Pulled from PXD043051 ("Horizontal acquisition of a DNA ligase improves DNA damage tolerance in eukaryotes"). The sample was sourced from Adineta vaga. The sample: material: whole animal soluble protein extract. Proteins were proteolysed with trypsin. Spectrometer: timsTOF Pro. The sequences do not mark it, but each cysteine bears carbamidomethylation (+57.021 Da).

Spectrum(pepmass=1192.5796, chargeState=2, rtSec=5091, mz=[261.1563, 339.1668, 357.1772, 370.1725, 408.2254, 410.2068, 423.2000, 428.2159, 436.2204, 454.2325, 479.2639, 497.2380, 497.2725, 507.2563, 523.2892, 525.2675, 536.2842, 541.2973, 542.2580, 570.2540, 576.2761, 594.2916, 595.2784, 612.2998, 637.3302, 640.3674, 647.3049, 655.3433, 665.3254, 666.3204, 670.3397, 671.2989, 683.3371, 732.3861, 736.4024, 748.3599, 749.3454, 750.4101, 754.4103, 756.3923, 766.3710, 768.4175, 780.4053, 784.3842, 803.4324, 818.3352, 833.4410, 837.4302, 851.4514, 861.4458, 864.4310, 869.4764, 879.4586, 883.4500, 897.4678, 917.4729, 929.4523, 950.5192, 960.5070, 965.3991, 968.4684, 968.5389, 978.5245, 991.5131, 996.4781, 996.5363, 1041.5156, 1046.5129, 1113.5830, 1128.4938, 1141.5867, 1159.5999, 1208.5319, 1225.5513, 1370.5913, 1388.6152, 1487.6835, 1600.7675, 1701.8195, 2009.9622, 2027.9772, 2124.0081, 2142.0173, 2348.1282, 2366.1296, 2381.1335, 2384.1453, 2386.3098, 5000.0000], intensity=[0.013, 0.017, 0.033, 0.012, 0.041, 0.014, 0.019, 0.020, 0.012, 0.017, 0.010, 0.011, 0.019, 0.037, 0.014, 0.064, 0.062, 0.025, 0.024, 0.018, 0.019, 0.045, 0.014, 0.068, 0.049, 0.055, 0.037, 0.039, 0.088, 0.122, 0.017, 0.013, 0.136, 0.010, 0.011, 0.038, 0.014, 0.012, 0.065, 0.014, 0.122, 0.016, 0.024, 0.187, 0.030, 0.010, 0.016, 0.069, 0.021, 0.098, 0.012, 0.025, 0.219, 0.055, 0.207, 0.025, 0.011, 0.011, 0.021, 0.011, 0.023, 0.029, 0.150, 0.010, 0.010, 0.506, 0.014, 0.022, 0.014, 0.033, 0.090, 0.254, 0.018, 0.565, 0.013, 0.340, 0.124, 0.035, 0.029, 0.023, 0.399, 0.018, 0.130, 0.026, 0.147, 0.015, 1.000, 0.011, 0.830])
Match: EINPASATLVYPCMGIMQFNK [99%]
Monoisotopic mass: 2383.1374 Da; Precursor mass error: +3.0 ppm; Bonds covered: 17 of 20; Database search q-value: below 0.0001; Observed mass: 2383.145 Da
Ions assigned:
261.1563	y2
408.2254	y3
536.2842	y4
780.4053	y6
837.4302	y7
968.4684	y8
1128.4938	y9
1225.5513	y10
1388.6152	y11
1487.6835	y12
1600.7675	y13
1701.8195	y14
2027.9772	y18
2142.0173	y19
357.1772	b3
454.2325	b4
525.2675	b5
612.2998	b6
683.3371	b7
784.3842	b8
897.4678	b9
996.5363	b10
1159.5999	b11
2124.0081	b19
1208.5319	y10-NH3
2009.9622	y18-H2O
339.1668	b3-H2O
436.2204	b4-H2O
507.2563	b5-H2O
594.2916	b6-H2O
595.2784	b6-NH3
665.3254	b7-H2O
766.3710	b8-H2O
879.4586	b9-H2O
978.5245	b10-H2O
1141.5867	b11-H2O
497.2725	a5
655.3433	a7
756.3923	a8
869.4764	a9
968.5389	a10
2384.1453	prec
370.1725	int. NPAS
428.2159	int. PASAT
541.2973	int. PASATL